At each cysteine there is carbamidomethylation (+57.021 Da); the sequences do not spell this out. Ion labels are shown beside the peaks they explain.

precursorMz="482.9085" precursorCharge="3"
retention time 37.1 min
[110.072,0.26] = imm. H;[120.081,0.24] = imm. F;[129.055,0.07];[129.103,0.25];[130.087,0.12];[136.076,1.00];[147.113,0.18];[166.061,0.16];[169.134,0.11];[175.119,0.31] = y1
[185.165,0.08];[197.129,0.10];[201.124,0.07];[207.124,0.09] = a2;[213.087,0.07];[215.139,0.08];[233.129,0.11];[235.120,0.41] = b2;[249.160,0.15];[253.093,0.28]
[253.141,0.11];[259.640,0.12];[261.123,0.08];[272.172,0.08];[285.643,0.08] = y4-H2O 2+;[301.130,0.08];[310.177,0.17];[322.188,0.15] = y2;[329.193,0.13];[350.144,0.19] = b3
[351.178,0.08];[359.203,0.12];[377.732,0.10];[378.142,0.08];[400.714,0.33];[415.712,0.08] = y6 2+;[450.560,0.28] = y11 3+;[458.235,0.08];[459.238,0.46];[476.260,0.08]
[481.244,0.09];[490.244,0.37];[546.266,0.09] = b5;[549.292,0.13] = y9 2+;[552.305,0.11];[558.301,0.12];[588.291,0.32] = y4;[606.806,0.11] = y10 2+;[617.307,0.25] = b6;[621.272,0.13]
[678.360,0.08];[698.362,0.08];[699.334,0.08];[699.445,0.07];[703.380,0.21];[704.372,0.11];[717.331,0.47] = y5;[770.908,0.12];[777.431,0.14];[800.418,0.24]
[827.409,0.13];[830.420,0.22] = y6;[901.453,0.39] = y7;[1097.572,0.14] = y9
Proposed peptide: PHDPVALEEHFR (confidence 0.99)
Molecular formula: C65H95N19O19 | Calculated monoisotopic mass: 1445.7052 Da | Explained intensity: 37% | Backbone bonds with an ion: 9 of 11 | Stretches of unproven order: P4-V5, E9-H10

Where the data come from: The sample under study is from Homo sapiens. The data were collected using HCD fragmentation.